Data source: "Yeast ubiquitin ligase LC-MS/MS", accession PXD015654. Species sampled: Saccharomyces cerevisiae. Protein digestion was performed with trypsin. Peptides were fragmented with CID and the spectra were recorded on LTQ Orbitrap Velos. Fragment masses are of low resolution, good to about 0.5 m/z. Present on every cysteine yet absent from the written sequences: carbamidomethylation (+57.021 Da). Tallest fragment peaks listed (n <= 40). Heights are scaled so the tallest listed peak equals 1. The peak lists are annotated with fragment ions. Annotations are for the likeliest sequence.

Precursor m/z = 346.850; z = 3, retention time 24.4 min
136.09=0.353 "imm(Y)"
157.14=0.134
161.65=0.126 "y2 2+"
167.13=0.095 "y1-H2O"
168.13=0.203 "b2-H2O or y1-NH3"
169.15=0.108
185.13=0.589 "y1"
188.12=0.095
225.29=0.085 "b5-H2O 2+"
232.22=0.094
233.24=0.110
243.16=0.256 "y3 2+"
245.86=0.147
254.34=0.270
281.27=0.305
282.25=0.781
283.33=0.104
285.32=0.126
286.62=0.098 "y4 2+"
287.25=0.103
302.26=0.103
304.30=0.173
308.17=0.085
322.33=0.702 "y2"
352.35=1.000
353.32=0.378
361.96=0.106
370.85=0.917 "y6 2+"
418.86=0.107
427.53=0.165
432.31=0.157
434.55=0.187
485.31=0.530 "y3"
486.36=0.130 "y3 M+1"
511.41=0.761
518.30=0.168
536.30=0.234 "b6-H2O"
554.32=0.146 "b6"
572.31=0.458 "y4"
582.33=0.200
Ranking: {"QGLAPSYHR[+10.0083]": 0.99}
Modifications: a heavy SILAC label on R9; Backbone bonds with an ion: 5 of 8; Protein: Nicotinamide/nicotinic acid mononucleotide adenylyltransferase 1 (NMA1, Q06178); Residues: 215-223; Protein's organism: Saccharomyces cerevisiae; Observed mass: 1037.528 Da